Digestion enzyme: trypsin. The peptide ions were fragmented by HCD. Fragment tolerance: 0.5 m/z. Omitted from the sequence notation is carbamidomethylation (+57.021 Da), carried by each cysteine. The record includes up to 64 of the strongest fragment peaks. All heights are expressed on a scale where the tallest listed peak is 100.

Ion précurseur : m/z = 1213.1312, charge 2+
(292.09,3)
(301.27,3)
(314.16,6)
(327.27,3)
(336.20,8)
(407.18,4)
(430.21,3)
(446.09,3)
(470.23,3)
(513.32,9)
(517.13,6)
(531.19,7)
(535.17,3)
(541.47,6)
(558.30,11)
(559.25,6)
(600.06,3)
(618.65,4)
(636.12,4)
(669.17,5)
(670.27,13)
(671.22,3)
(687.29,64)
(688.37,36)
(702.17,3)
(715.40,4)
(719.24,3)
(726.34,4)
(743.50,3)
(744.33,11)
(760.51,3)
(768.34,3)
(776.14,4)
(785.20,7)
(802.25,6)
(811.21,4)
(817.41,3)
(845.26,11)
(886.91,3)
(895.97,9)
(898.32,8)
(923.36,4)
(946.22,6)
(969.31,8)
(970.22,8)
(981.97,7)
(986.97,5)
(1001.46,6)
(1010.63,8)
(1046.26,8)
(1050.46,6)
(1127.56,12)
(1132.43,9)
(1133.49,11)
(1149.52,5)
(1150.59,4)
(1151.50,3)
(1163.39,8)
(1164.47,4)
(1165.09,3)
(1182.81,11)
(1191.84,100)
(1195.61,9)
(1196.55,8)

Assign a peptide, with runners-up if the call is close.
TAYAGATTGQQLLYALDEQVRR [99%]

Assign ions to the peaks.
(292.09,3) n/a
(301.27,3) n/a
(314.16,6) y2-17
(327.27,3) n/a
(336.20,8) b3
(407.18,4) b4
(430.21,3) y3
(446.09,3) b5-18
(470.23,3) n/a
(513.32,9) n/a
(517.13,6) b6-18
(531.19,7) n/a
(535.17,3) b6
(541.47,6) n/a
(558.30,11) y4
(559.25,6) n/a
(600.06,3) n/a
(618.65,4) n/a
(636.12,4) b7
(669.17,5) n/a
(670.27,13) y5-17
(671.22,3) y5-17 iso1
(687.29,64) y5
(688.37,36) y5 iso1
(702.17,3) n/a
(715.40,4) n/a
(719.24,3) b8-18
(726.34,4) n/a
(743.50,3) n/a
(744.33,11) n/a
(760.51,3) n/a
(768.34,3) n/a
(776.14,4) n/a
(785.20,7) n/a
(802.25,6) y6
(811.21,4) n/a
(817.41,3) n/a
(845.26,11) y14^2+
(886.91,3) n/a
(895.97,9) y15^2+
(898.32,8) y7-17
(923.36,4) n/a
(946.22,6) n/a
(969.31,8) y8-17
(970.22,8) n/a
(981.97,7) n/a
(986.97,5) n/a
(1001.46,6) n/a
(1010.63,8) n/a
(1046.26,8) n/a
(1050.46,6) b11
(1127.56,12) y20^2+
(1132.43,9) y9-17
(1133.49,11) n/a
(1149.52,5) y9
(1150.59,4) y9 iso1
(1151.50,3) n/a
(1163.39,8) b12
(1164.47,4) b12 iso1
(1165.09,3) n/a
(1182.81,11) n/a
(1191.84,100) n/a
(1195.61,9) n/a
(1196.55,8) n/a

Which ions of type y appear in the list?
y3, y4, y5, y6, y9, y14, y15 and y20.

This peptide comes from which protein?
Succinate dehydrogenase flavoprotein subunit (sdhA, P08065), residues 124 to 145.

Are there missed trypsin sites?
1 found, after R21.